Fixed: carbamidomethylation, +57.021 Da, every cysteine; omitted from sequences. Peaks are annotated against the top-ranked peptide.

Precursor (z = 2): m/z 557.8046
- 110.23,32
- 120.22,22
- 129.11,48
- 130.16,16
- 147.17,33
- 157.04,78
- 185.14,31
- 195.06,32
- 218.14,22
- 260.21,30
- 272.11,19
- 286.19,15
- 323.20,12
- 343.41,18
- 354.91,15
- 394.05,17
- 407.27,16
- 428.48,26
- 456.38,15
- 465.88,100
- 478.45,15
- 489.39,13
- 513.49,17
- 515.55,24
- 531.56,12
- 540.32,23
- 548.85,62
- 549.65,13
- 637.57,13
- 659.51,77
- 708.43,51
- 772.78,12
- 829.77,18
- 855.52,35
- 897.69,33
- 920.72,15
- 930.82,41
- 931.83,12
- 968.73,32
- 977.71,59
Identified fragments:
ion	m/z
y1 +K	147.17
y2 +L	260.21
y3 +F	407.27
y4 +A	478.45
y10	920.72
y11 +G	977.71
y11++	489.39
b2 +HG	195.06
b4 +GA	323.20
b5 +A	394.05
b8 +TAA	637.57
b9 +A	708.43
b9++	354.91
b10 +F	855.52
b10++	428.48
b11 +L	968.73
y1-H2O	129.11
precursor-H2O++	548.85
imm. F	120.22
Peptide call: HGGAATAAAFLK (confidence 0.99)
Modified residues: none; Formula: C50H79N15O14; Calculated mass: 1113.5931 Da; Error: +1.4 ppm; Matched intensity: 47%; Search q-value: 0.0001; Protein: Probable cytosol aminopeptidase (pepA, A9VXD6); Organism: Methylorubrum extorquens; Precursor neutral mass: 1113.595 Da

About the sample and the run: Sample species: Methylorubrum extorquens PA1. Sample conditions: strain: PA1; material: bacterial cells. Protein digestion was performed with trypsin. Which instrument and fragmentation? Orbitrap Fusion and HCD. MS2 resolution: low (0.5 m/z tolerance).